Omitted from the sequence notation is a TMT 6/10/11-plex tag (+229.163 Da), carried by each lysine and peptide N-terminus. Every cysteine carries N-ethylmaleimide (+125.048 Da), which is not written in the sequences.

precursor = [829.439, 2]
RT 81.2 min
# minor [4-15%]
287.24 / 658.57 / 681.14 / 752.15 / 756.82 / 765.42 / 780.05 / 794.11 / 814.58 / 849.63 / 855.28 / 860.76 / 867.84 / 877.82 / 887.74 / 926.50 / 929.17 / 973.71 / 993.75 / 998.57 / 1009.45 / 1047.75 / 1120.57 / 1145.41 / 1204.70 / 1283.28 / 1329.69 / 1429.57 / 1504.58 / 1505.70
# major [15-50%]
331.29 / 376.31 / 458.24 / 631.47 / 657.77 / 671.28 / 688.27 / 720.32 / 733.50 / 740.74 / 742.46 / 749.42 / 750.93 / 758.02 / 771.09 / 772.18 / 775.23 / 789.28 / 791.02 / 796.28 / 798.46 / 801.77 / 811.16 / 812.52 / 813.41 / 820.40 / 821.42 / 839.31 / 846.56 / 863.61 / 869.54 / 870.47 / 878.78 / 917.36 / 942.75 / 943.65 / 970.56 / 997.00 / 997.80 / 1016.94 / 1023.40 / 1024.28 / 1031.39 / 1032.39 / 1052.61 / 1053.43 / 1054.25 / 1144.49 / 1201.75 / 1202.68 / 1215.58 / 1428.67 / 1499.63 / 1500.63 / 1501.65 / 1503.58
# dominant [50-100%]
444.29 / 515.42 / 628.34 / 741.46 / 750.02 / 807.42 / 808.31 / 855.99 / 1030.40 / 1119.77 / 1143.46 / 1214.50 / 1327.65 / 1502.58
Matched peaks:
688.27  y_4
789.28  y_5
917.36  y_6
1030.40  y_7
1143.46  y_8
1214.50  y_9
1327.65  y_10
331.29  b_1
444.29  b_2
515.42  b_3
628.34  b_4
741.46  b_5
869.54  b_6
970.56  b_7
820.40  prec-H2O++
742.46  b_5 isotope
870.47  b_6 isotope
1031.39  y_7 isotope
1144.49  y_8 isotope
1215.58  y_9 isotope
Best match: TLALLQTGCCR (secure, 99%)
Chemical formula: C68[13C]4H121N18[15N]O21S2 | Monoisotopic mass: 1656.8530 Da | Matched intensity: 33% | Bonds covered: 7 of 10 | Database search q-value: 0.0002 | Species: Mus musculus | Stretches of unproven order: G8-R11

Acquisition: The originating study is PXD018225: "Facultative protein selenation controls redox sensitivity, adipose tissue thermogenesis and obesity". The sample material stems from Mus musculus. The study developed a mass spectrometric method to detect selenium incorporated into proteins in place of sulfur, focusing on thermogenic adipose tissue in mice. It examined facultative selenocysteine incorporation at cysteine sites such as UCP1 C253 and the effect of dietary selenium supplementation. Protease used: trypsin. Fragmentation was carried out by CID, with LTQ Orbitrap Velos as the instrument. Fragment m/z values are accurate only to about 0.5.